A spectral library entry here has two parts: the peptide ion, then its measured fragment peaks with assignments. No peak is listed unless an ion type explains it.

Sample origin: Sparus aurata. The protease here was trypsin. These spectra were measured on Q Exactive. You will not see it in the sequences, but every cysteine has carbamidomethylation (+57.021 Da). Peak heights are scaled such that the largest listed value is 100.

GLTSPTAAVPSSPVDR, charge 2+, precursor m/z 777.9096
143.117 ... 9 = a2
171.112 ... 11 = b2
175.118 ... 17 = y1
181.096 ... 4 = internal PT-H2O
199.106 ... 3 = internal PT
254.148 ... 12 = b3-H2O
270.143 ... 5 = internal PTA
272.159 ... 6 = b3
341.180 ... 25 = b4-H2O
440.249 ... 9 = internal PTAAV
486.265 ... 4 = y4
598.812 ... 6 = y12^2
757.379 ... 100 = y7
856.449 ... 18 = y8
927.484 ... 22 = y9
998.522 ... 12 = y10
1099.569 ... 6 = y11
1196.620 ... 38 = y12
1283.651 ... 5 = y13
Certainty: 99%

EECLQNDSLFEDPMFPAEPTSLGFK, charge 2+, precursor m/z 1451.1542
201.122 ... 6 = internal SL
242.149 ... 6 = internal LQ
298.139 ... 11 = internal PAE
351.201 ... 11 = y3
401.110 ... 28 = b3-H2O
402.177 ... 6 = internal CLQ
419.122 ... 11 = b3
464.285 ... 9 = y4
514.195 ... 12 = b4-H2O
642.254 ... 6 = b5-H2O
749.416 ... 77 = y7
756.297 ... 6 = b6-H2O
878.458 ... 11 = y8
949.496 ... 6 = y9
1028.532 ... 11 = y10-H2O
1046.546 ... 100 = y10
1193.618 ... 23 = y11
1324.650 ... 6 = y12
1421.706 ... 58 = y13
1665.770 ... 14 = y15
1812.844 ... 11 = y16
Certainty: 99%

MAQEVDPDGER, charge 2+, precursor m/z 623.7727
101.071 ... 39 = imm(Q)
102.055 ... 3 = imm(E)
104.053 ... 20 = imm(M)
175.089 ... 23 = a2
175.118 ... 14 = y1
200.102 ... 11 = internal AQ
203.084 ... 14 = b2
213.086 ... 4 = internal DP
215.102 ... 4 = internal VD
230.112 ... 4 = internal QE-CO
240.096 ... 5 = internal QE-H2O
258.107 ... 14 = internal QE
287.133 ... 6 = y5^2
312.154 ... 3 = internal VDP
329.143 ... 6 = internal AQE
331.141 ... 15 = b3
361.181 ... 33 = y3
460.183 ... 9 = b4
513.725 ... 17 = y9-H2O^2
573.259 ... 100 = y5
688.285 ... 28 = y6
787.352 ... 20 = y7
898.384 ... 3 = y8-H2O
916.395 ... 26 = y8
1027.427 ... 6 = y9-NH3
1044.453 ... 7 = y9
1115.493 ... 4 = y10
Certainty: 99%